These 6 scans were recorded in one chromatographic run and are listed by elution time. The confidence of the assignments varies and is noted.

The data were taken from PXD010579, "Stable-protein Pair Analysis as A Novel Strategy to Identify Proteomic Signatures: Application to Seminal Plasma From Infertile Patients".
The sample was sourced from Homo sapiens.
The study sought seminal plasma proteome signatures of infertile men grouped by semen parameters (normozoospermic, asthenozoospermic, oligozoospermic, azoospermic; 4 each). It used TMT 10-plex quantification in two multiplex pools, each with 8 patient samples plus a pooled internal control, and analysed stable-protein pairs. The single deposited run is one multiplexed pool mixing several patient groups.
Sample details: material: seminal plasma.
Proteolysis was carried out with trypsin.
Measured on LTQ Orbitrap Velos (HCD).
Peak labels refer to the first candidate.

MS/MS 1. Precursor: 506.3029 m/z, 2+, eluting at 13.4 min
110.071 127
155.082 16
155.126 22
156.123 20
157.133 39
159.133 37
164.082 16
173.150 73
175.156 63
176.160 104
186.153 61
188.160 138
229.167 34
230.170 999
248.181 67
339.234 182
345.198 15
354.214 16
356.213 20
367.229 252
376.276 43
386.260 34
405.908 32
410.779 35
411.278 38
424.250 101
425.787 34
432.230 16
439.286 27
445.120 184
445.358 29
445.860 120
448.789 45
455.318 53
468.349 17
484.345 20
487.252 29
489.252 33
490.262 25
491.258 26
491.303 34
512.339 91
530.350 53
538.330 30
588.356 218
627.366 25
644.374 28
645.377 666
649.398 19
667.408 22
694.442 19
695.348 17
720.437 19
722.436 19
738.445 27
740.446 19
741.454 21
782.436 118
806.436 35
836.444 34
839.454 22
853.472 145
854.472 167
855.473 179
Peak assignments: no ion series assigned
Assignment: no confident match

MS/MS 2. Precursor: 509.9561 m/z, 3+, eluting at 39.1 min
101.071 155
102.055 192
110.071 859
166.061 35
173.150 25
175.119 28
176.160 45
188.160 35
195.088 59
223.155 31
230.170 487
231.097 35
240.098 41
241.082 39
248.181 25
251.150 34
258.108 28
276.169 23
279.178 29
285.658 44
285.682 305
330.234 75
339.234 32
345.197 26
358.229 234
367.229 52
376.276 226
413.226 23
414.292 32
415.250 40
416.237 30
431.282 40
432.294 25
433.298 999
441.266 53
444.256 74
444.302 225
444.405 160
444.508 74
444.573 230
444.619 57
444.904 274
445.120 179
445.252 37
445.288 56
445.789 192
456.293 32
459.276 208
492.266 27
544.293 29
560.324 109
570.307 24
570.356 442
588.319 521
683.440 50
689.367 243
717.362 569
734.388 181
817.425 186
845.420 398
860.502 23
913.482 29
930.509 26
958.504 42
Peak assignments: y1 +K(+229.16) (376.276) | y2 +G (433.298) | y3 +H (570.356) | y3^2 (285.682) | y4 +I (683.440) | b1 +(+229.16)-Q (358.229) | b2 +T (459.276) | b3 +E (588.319) | b4 +E (717.362) | b5 +Q (845.420) | b6 +I (958.504) | b2-H2O (441.266) | b3-H2O (570.307) | a1 (330.234) | a2 (431.282) | a3 (560.324) | a4 (689.367) | a5 (817.425) | a6 (930.509) | internal HG (195.088) | internal IH-CO (223.155) | internal TE (231.097) | internal EQ-H2O (240.098) | internal IH (251.150) | internal EQ (258.108) | Imm-Q (101.071) | Imm-E (102.055) | Imm-H (110.071) | intact tag (230.170)
Assignment: (+229.16)-QTEEQIHGK(+229.16) (99%)
Mass error: +0.4 ppm
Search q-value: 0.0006

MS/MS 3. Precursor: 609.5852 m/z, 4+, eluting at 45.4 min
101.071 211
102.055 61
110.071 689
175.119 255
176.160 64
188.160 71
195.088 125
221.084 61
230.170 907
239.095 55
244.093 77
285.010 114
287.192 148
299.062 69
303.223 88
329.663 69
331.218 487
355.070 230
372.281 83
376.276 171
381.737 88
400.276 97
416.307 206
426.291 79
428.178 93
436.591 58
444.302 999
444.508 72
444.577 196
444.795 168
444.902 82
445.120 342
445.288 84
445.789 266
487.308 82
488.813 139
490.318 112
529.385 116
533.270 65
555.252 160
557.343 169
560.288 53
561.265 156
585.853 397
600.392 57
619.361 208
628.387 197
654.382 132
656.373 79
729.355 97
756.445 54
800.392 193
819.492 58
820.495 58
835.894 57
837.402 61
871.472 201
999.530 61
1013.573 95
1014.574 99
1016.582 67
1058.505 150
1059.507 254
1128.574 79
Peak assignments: y1 +K(+229.16) (376.276) | y2 +N (490.318) | y3 +E (619.361) | y4^2 +K(+229.16) (488.813) | y5^2 +H (557.343) | y6^2 +G (585.853) | y7^2 +H (654.382) | y7^3 (436.591) | b1 +(+229.16)-T (331.218) | b2 +I (444.302) | b4 +PS (628.387) | b5 +Q (756.445) | b6 +D (871.472) | b7 +Q (999.530) | b8 +E (1128.574) | b2-H2O (426.291) | a1 (303.223) | a2 (416.307) | a4 (600.392) | internal HG (195.088) | internal QD (244.093) | internal PSQD (428.178) | internal K(+229.16)E (487.308) | Imm-Q (101.071) | Imm-E (102.055) | Imm-H (110.071) | intact tag (230.170)
Assignment: (+229.16)-TIPSQDQEHGHK(+229.16)ENK(+229.16) (99%)
Mass error: -2.3 ppm
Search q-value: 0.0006

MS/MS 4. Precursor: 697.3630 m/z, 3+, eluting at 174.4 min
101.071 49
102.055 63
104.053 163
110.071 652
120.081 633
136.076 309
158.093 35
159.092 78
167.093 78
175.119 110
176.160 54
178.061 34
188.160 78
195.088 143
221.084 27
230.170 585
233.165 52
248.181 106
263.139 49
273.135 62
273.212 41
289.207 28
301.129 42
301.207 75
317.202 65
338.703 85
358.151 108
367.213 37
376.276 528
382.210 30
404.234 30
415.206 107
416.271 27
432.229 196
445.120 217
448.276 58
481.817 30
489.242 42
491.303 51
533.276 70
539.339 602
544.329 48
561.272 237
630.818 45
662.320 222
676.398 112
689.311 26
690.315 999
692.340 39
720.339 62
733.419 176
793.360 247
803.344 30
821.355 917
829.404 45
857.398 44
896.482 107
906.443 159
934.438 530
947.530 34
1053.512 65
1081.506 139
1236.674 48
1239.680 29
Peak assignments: y1 +K(+229.16) (376.276) | y2 +Y (539.339) | y3 +H (676.398) | y3^2 (338.703) | y4 +G (733.419) | y4^2 (367.213) | y5 +Y (896.482) | b1 +(+229.16)-S (317.202) | b2 +D (432.229) | b3 +E (561.272) | b4 +E (690.315) | b5 +M (821.355) | b6 +L (934.438) | b7 +F (1081.506) | b5-H2O (803.344) | a1 (289.207) | a2 (404.234) | a3 (533.276) | a4 (662.320) | a5 (793.360) | a6 (906.443) | a7 (1053.512) | internal GH-CO (167.093) | internal GH (195.088) | internal HY-CO (273.135) | internal HY (301.129) | internal YGH (358.151) | Imm-E (102.055) | Imm-M (104.053) | Imm-H (110.071) | Imm-F (120.081) | Imm-Y (136.076) | intact tag (230.170)
Assignment: (+229.16)-SDEEMLFIYGHYK(+229.16) (99%)
Mass error: +3.6 ppm
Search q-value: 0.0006

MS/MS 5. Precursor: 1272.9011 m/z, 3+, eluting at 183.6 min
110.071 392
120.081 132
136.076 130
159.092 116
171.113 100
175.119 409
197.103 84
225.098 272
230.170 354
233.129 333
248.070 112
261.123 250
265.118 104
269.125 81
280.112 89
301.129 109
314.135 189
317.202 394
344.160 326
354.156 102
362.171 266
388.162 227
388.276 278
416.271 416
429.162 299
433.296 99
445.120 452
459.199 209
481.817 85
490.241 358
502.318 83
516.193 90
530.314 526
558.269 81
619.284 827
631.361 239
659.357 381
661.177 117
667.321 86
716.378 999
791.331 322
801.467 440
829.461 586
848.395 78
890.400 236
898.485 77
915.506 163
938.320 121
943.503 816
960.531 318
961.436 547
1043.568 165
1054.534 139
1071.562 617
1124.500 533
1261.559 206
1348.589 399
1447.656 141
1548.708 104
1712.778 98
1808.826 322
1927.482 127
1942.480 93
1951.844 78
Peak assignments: y1 +R (175.119) | y3 +WE (490.241) | y4 +E (619.284) | y6 +GD (791.331) | y7 +V (890.400) | y8 +A (961.436) | y9 +Y (1124.500) | y10 +H (1261.559) | y11 +S (1348.589) | y12 +V (1447.656) | y13 +T (1548.708) | y15 +PY (1808.826) | b1 +(+229.16)-S (317.202) | b2 +V (416.271) | b3 +N (530.314) | b4 +E (659.357) | b5 +G (716.378) | b6 +L (829.461) | b7 +N (943.503) | b8 +Q (1071.562) | b8-NH3 (1054.534) | a2 (388.276) | a3 (502.318) | a4 (631.361) | a6 (801.467) | a7 (915.506) | a8 (1043.568) | internal GL (171.113) | internal SH-CO (197.103) | internal SH (225.098) | internal PY-CO (233.129) | internal SC(+57.02) (248.070) | internal PY (261.123) | internal YT (265.118) | internal HY (301.129) | internal PTD (314.135) | internal PYT-H2O (344.160) | internal PYT (362.171) | internal SHY (388.162) | internal PTDD (429.162) | internal SHYA (459.199) | internal PTDDS (516.193) | Imm-H (110.071) | Imm-F (120.081) | Imm-Y (136.076) | Imm-W (159.092) | intact tag (230.170)
Assignment: (+229.16)-SVNEGLNQPTDDSC(+57.02)FDPYTVSHYAVGDEWER (99%)
Mass error: -0.9 ppm
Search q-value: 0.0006

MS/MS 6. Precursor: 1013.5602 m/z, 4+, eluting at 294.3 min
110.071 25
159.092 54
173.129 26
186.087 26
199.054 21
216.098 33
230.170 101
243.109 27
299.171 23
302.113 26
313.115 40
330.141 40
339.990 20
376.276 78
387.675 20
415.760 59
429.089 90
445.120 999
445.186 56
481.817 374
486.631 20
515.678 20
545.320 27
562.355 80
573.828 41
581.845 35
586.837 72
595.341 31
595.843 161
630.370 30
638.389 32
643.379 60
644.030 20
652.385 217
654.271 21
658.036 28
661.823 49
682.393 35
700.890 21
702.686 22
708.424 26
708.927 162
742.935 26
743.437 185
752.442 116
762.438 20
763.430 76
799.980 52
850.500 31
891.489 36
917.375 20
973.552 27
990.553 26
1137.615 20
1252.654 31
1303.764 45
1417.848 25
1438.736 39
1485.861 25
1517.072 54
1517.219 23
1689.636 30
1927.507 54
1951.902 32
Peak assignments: y1 +K(+229.16) (376.276) | y2 +W (562.355) | y4 +SN (763.430) | y5 +Q (891.489) | y6 +V (990.553) | y7 +F (1137.615) | y8 +D (1252.654) | y9 +W (1438.736) | b3^2 +(+229.16)-K(+229.16)QD (415.760) | b6^2 +ATS (545.320) | b7^2 +T (595.843) | b8 +I (1303.764) | b8^2 (652.385) | b9^2 +I (708.927) | b10^2 +S (752.442) | b14^2 (973.552) | b7-H2O^2 (586.837) | b8-H2O^2 (643.379) | b10-H2O (1485.861) | b10-H2O^2 (743.437) | b11-H2O^2 (799.980) | b12-H2O^2 (850.500) | internal GQG (243.109) | internal IGQ (299.171) | internal TNN (330.141) | Imm-W (159.092) | intact tag (230.170)
Assignment: (+229.16)-K(+229.16)QDATSTIISITNNVIGQGLVWDFVQSNWK(+229.16) via the M+1 peak (65%); or (+229.16)-K(+229.16)QDATSTIISITNNVIGQ(+0.98)GLVWDFVQSNWK(+229.16) (20%); or (+229.16)-K(+229.16)QDATSTIISITN(+0.98)NVIGQGLVWDFVQSNWK(+229.16) (5%); or (+229.16)-K(+229.16)QDATSTIISITNN(+0.98)VIGQGLVWDFVQSNWK(+229.16) (5%)